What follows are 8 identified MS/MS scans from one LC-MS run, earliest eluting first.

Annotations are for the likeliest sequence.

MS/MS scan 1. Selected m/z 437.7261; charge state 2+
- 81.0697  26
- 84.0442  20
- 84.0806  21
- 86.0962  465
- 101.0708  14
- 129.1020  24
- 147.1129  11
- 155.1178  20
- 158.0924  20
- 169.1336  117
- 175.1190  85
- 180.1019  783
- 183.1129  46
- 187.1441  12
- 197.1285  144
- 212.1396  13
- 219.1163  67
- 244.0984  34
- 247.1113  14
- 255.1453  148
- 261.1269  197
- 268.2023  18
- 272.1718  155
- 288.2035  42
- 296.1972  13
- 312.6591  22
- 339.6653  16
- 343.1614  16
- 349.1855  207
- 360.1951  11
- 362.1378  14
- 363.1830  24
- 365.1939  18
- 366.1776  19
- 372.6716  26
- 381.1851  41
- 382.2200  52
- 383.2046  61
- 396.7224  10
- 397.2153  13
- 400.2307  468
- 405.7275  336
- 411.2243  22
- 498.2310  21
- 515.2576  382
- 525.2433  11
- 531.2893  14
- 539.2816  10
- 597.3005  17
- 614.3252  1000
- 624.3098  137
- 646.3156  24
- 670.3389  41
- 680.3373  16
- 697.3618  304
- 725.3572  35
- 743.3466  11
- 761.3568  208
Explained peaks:
mz,ion
175.1190,y1 +R
272.1718,y2 +P
400.2307,y3 +Q
515.2576,y4 +D
614.3252,y5 +V
761.3568,y6 +M[Oxidation]
381.1851,y6^2
261.1269,b2 +LM[Oxidation]
360.1951,b3 +V
158.0924,y1-17
255.1453,y2-17
382.2200,y3-18
383.2046,y3-17
498.2310,y4-17
597.3005,y5-17
697.3618,y6-64
743.3466,y6-18
349.1855,y6-64^2
372.6716,y6-17^2
197.1285,b2-64
296.1972,b3-64
411.2243,b4-64
539.2816,b5-64
405.7275,parent-64^2
219.1163,int. M[Oxidation]V-28
247.1113,int. M[Oxidation]V
343.1614,int. VDQ
362.1378,int. M[Oxidation]VD
84.0442,imm(Q-17)
86.0962,imm(L/I)
101.0708,imm(Q)
Proposed peptides:
1. LM[Oxidation]VDQPR | 99%
Molecular formula: C36H63N11O12S; Calculated mass: 873.4378 Da; Mass error: -0.2 ppm; Explained intensity: 74%

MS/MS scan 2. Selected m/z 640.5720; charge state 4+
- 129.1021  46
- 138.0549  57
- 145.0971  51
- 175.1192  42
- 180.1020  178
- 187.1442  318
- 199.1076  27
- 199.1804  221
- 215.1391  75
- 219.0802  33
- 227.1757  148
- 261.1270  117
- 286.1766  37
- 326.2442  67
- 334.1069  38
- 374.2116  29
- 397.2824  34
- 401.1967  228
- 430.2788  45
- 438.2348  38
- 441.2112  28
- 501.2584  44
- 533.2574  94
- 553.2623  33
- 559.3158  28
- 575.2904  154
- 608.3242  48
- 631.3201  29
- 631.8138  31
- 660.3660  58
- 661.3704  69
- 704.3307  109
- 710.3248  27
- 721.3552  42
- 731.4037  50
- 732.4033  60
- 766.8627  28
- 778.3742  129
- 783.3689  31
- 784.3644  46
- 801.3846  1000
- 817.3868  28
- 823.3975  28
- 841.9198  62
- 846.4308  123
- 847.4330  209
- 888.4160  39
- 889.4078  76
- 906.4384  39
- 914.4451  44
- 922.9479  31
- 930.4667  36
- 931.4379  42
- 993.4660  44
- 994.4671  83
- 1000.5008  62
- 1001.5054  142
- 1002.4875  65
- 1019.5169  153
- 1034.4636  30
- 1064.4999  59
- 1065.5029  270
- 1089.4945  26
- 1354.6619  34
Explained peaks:
mz,ion
175.1192,y1 +R
575.2904,y5
704.3307,y6 +E
801.3846,y7 +P
401.1967,y7^2
1354.6619,y12
922.9479,y17^2
778.3742,y22^3
227.1757,b2 +II
326.2442,b3 +V
397.2824,b4 +A
930.4667,b10
823.3975,b16^2
783.3689,y7-18
784.3644,y7-17
914.4451,y17-17^2
993.4660,y19-17^2
199.1804,a2
199.1076,int. PT
441.2112,int. PTQN
Proposed peptides:
1. IIVAC[Carbamidomethyl]SAGGTM[Oxidation]KPTQNLPEGQQSR | 90%
Molecular formula: C105H179N33O37S2; Calculated mass: 2558.2581 Da; Mass error: +0.3 ppm; Explained intensity: 44%

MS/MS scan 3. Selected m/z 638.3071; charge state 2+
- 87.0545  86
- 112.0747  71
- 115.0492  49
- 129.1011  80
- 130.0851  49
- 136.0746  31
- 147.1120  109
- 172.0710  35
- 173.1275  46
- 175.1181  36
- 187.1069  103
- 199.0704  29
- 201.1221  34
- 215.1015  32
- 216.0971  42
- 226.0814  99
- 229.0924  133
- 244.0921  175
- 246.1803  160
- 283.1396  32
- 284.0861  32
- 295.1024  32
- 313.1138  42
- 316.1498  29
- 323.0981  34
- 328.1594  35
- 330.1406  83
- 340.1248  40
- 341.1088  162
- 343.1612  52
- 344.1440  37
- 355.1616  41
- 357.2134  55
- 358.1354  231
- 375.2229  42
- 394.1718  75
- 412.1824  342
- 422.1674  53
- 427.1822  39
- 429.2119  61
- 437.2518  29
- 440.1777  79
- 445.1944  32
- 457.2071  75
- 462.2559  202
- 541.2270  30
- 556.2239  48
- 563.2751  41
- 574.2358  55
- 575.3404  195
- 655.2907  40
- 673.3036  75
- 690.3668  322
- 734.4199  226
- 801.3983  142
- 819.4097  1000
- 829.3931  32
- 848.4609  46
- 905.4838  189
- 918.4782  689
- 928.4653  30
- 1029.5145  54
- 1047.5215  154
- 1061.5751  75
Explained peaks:
mz,ion
147.1120,y1 +K
246.1803,y2 +V
375.2229,y3 +E
462.2559,y4 +S
575.3404,y5 +L
690.3668,y6 +D
819.4097,y7 +E
918.4782,y8 +V
1047.5215,y9 +E
115.0492,b2 +GG
229.0924,b3 +N
358.1354,b4 +E
457.2071,b5 +V
129.1011,y1-18
130.0851,y1-17
357.2134,y3-18
801.3983,y7-18
1029.5145,y9-18
340.1248,b4-18
341.1088,b4-17
440.1777,b5-17
87.0545,a2
330.1406,a4
429.2119,a5
172.0710,int. GN
173.1275,int. LS-28
201.1221,int. LS
216.0971,int. NE-28
226.0814,int. NE-18
244.0921,int. NE
316.1498,int. DLS
343.1612,int. NEV
344.1440,int. VED
445.1944,int. EDLS
Proposed peptides:
1. GGNEVEDLSEVK | 99%
Molecular formula: C52H86N14O23; Calculated mass: 1274.5990 Da; Mass error: +0.5 ppm; Explained intensity: 71%

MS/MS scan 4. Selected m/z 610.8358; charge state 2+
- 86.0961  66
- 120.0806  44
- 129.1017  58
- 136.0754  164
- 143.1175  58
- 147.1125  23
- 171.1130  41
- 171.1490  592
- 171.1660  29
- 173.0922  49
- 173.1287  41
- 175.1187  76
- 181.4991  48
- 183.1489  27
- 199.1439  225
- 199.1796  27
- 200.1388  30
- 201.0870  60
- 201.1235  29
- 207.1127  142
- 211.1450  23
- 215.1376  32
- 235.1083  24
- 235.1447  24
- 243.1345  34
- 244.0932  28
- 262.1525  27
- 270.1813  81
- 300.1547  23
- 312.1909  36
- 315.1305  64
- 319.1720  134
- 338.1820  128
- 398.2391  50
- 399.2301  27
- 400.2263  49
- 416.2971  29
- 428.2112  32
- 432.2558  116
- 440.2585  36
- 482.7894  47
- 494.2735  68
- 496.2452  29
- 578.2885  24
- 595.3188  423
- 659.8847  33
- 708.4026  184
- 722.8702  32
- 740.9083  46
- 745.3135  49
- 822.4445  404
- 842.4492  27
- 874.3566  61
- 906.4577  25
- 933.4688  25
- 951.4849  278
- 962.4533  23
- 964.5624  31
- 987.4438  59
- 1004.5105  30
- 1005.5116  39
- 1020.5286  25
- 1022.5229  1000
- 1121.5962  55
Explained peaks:
mz,ion
175.1187,y1 +R
262.1525,y2 +S
319.1720,y3 +G
432.2558,y4 +I
595.3188,y5 +Y
708.4026,y6 +I
822.4445,y7 +N
951.4849,y8 +E
1022.5229,y9 +A
1121.5962,y10 +V
199.1439,b2 +VV
270.1813,b3 +A
578.2885,y5-17
933.4688,y8-18
1004.5105,y9-18
171.1490,a2
143.1175,int. VA-28
171.1130,int. VA
173.0922,int. AE-28
201.0870,int. AE
244.0932,int. EN
300.1547,int. VAE
315.1305,int. AEN
428.2112,int. AENI
86.0961,imm(L/I)
136.0754,imm(Y)
Proposed peptides:
1. VVAENIYIGSR | 99%
Molecular formula: C54H89N15O17; Calculated mass: 1219.6561 Da; Mass error: +0.8 ppm; Explained intensity: 73%

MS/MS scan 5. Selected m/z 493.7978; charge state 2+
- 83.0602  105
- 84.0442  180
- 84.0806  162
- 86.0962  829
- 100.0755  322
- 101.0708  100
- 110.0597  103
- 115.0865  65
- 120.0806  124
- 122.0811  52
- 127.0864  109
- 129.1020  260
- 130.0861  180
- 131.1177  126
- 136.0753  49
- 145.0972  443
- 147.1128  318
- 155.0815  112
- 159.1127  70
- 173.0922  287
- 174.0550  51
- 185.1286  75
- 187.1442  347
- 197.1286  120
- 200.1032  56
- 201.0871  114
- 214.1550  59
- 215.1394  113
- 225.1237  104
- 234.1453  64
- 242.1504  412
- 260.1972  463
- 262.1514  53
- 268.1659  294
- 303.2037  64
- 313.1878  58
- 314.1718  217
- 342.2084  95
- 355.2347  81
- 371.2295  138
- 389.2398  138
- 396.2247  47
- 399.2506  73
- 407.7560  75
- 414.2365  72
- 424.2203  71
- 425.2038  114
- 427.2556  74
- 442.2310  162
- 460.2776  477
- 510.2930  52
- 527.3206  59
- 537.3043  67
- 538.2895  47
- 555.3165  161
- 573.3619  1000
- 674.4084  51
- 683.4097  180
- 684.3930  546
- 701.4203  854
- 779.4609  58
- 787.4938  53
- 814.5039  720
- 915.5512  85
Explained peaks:
mz,ion
147.1128,y1 +K
260.1972,y2 +I
389.2398,y3 +E
460.2776,y4 +A
573.3619,y5 +L
701.4203,y6 +Q
814.5039,y7 +L
407.7560,y7^2
915.5512,y8 +T
173.0922,b2 +AT
414.2365,b4 +LQ
527.3206,b5 +L
129.1020,y1-18
130.0861,y1-17
371.2295,y3-18
683.4097,y6-18
684.3930,y6-17
342.2084,y6-18^2
155.0815,b2-18
268.1659,b3-18
396.2247,b4-18
510.2930,b5-17
145.0972,a2
185.1286,int. LA
187.1442,int. TL-28
197.1286,int. TL-18
201.0871,int. AE
214.1550,int. LQ-28
215.1394,int. TL
242.1504,int. LQ
313.1878,int. QLA
314.1718,int. LAE
355.2347,int. LQL
427.2556,int. LAEI
442.2310,int. QLAE
84.0442,imm(E-18)
84.0806,imm(K-17)
86.0962,imm(L/I)
101.0708,imm(Q)
Proposed peptides:
1. ATLQLAEIK | 99%
Molecular formula: C44H79N11O14; Calculated mass: 985.5808 Da; Mass error: +0.3 ppm; Explained intensity: 82%

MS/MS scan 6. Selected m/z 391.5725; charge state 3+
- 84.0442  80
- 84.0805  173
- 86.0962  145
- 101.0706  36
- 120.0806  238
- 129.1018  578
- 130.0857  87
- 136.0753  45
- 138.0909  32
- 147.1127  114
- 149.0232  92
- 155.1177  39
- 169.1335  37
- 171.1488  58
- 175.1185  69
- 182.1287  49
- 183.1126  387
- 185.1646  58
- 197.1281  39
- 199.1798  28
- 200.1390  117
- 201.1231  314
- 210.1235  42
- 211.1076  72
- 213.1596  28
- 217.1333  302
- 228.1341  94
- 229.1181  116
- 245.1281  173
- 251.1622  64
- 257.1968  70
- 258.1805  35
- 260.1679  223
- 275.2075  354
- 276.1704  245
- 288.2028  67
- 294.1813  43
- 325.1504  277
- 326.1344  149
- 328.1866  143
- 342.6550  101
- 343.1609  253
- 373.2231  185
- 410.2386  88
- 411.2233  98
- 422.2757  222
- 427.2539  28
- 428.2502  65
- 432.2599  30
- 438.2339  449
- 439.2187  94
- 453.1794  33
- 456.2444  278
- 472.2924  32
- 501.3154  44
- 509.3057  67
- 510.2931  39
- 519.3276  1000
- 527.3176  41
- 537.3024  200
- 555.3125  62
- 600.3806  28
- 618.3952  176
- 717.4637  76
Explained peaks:
mz,ion
147.1127,y1 +K
275.2075,y2 +K
422.2757,y3 +F
519.3276,y4 +P
260.1679,y4^2
618.3952,y5 +V
717.4637,y6 +V
228.1341,b2 +QV
343.1609,b3 +D
456.2444,b4 +L
555.3125,b5 +V
129.1018,y1-18
130.0857,y1-17
257.1968,y2-18
258.1805,y2-17
501.3154,y4-18
210.1235,b2-18
211.1076,b2-17
325.1504,b3-18
326.1344,b3-17
438.2339,b4-18
439.2187,b4-17
537.3024,b5-18
101.0706,a1
200.1390,a2
428.2502,a4
527.3176,a5
169.1335,int. VP-28
185.1646,int. LV-28
197.1281,int. VP
201.1231,int. DL-28
213.1596,int. LV
217.1333,int. PF-28
229.1181,int. DL
245.1281,int. PF
276.1704,int. FK
328.1866,int. VDL
373.2231,int. PFK
427.2539,int. VDLV
472.2924,int. VPFK
84.0442,imm(Q-17)
84.0805,imm(K-17)
86.0962,imm(L/I)
120.0806,imm(F)
Proposed peptides:
1. QVDLVVPFKK | 99%
Molecular formula: C56H93N13O14; Calculated mass: 1171.6965 Da; Mass error: -0.7 ppm; Explained intensity: 84%

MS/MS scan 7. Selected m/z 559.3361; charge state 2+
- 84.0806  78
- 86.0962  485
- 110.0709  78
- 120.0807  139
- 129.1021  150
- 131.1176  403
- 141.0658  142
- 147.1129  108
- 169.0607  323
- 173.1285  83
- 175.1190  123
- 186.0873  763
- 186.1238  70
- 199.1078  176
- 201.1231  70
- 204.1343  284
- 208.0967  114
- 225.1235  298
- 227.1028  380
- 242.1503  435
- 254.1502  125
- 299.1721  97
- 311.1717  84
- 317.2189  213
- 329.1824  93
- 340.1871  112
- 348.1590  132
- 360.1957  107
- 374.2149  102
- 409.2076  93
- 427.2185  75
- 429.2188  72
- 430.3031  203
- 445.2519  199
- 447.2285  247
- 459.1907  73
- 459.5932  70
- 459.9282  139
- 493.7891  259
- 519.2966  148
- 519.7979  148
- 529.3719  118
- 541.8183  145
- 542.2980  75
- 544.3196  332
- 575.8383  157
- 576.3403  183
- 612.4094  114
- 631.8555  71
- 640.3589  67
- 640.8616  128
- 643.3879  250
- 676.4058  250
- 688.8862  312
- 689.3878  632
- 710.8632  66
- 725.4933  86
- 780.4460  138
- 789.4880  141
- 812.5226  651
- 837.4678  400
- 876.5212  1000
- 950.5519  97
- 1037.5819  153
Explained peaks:
mz,ion
147.1129,y1 +K
204.1343,y2 +G
317.2189,y3 +L
430.3031,y4 +L
529.3719,y5 +V
676.4058,y6 +M[Oxidation]
789.4880,y7 +I
876.5212,y8 +S
242.1503,b2 +LQ
329.1824,b3 +S
129.1021,y1-18
186.1238,y2-18
612.4094,y6-64
725.4933,y7-64
812.5226,y8-64
493.7891,y9-18^2
225.1235,b2-17
311.1717,b3-18
348.1590,int. SIM[Oxidation]
360.1957,int. IM[Oxidation]V
447.2285,int. SIM[Oxidation]V
84.0806,imm(K-17)
86.0962,imm(L/I)
Proposed peptides:
1. LQSIM[Oxidation]VLLGK | 99%
Molecular formula: C50H92N12O14S; Calculated mass: 1116.6577 Da; Mass error: -0.0 ppm; Explained intensity: 43%

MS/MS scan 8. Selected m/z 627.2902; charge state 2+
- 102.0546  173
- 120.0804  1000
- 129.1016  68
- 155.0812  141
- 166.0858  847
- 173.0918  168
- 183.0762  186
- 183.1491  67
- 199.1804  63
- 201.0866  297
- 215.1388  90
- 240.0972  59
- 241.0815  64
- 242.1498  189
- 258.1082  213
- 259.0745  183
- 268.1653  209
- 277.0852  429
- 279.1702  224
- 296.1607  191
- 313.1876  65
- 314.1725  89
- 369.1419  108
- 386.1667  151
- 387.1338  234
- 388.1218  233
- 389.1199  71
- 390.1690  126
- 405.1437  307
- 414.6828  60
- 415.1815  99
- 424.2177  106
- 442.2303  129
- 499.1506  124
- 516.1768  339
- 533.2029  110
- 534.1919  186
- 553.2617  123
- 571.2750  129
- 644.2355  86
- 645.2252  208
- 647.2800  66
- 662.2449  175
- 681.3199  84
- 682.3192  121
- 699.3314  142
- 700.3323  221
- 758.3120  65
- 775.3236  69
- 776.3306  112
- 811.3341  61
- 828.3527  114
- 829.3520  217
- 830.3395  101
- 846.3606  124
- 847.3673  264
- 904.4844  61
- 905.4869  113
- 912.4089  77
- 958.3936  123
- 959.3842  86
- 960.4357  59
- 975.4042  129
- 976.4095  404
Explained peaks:
mz,ion
166.0858,y1 +F
279.1702,y2 +L
201.0866,b2 +EA
314.1725,b3 +I
442.2303,b4 +Q
571.2750,b5 +E
699.3314,b6 +Q
846.3606,b7 +M[Oxidation]
975.4042,b8 +E
183.0762,b2-18
296.1607,b3-18
424.2177,b4-18
553.2617,b5-18
681.3199,b6-18
828.3527,b7-18
958.3936,b8-17
102.0546,a1
173.0918,a2
240.0972,int. QE-18
242.1498,int. IQ
258.1082,int. QE
259.0745,int. M[Oxidation]E-18
277.0852,int. M[Oxidation]E
313.1876,int. AIQ
386.1667,int. QEQ
387.1338,int. EQM[Oxidation]-18
390.1690,int. M[Oxidation]EL
405.1437,int. EQM[Oxidation]
533.2029,int. QEQM[Oxidation]
120.0804,imm(F)
Proposed peptides:
1. EAIQEQM[Oxidation]ELF | 99%
Molecular formula: C54H84N12O20S; Calculated mass: 1252.5646 Da; Mass error: +1.0 ppm; Explained intensity: 59%

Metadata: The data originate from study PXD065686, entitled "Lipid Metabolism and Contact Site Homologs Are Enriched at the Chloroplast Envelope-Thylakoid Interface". Sample species: Lathyrus oleraceus. Sample details: material: chloroplast membrane fraction; extract: sucrose gradient membrane fraction, in-gel tryptic digest. Proteins were cut into peptides with trypsin. Measured on Orbitrap Eclipse.